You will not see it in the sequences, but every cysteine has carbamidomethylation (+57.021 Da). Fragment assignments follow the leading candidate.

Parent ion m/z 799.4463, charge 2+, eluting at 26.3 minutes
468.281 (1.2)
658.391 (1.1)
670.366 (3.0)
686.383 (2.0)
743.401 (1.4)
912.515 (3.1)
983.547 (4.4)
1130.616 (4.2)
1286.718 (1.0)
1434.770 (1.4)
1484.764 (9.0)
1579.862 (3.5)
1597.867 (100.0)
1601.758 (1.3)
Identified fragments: 912.515 [y8], 983.547 [y9], 1130.616 [y10], 1286.718 [y12], 468.281 [b5], 686.383 [b7], 1434.770 [b14-17], 658.391 [a7]
Proposed peptide: LPTGVFAPIKNPDTK
Confidence in the match: high
Could also be: none in contention
Mods: none
Elemental formula: C74H120N18O21
Precursor mass error: -5.9 ppm
Bonds covered: 4 of 14
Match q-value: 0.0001
Protein: Uncharacterized protein (PDIGIT_LOCUS2142, A0A9W4U655)
Location: 83-97

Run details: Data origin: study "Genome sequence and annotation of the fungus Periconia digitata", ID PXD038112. Derived from Periconia digitata. Recorded for this sample: strain: Y3 (CNCM I-4278); material: mycelium. Cleaved with trypsin. Source instrument: timsTOF Pro.